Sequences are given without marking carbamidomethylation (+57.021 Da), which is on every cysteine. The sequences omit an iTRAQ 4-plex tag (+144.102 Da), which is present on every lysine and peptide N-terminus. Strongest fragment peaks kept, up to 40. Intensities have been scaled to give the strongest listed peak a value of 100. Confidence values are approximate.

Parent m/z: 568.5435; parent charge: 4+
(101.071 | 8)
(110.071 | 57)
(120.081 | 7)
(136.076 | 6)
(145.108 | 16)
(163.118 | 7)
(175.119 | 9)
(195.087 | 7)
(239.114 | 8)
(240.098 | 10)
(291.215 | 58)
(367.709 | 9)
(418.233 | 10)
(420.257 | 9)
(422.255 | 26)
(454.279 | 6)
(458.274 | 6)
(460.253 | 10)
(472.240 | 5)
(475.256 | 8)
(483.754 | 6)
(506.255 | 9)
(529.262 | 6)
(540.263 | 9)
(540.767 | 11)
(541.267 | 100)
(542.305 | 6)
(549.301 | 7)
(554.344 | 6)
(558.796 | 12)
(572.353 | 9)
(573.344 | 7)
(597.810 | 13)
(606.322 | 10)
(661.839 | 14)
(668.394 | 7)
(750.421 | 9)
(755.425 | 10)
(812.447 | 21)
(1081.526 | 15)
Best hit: MKGETMDLQHGSVFMK
ID confidence: 0.99
Other contenders: none found
Bonds covered: 11 of 15
Interpreted peaks:
541.267 b7(2+)
291.215 y1
110.071 imm(H)
422.255 y2
812.447 y6
145.108 whole tag
1081.526 b7
661.839 b9(2+)
597.810 b8(2+)
755.425 y5
418.233 b5(2+)
506.255 b11(3+)
367.709 b4(2+)
101.071 imm(Q)
475.256 y7(2+)
120.081 imm(F)
668.394 y4
195.087 int. HG
483.754 b6(2+)

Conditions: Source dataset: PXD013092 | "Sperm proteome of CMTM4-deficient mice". The sample is from Mus musculus. The sample: material: sperm; itraq mix: Cmtm4 knockout and wild type. Enzymatic digestion was performed using trypsin. Recorded on Q Exactive.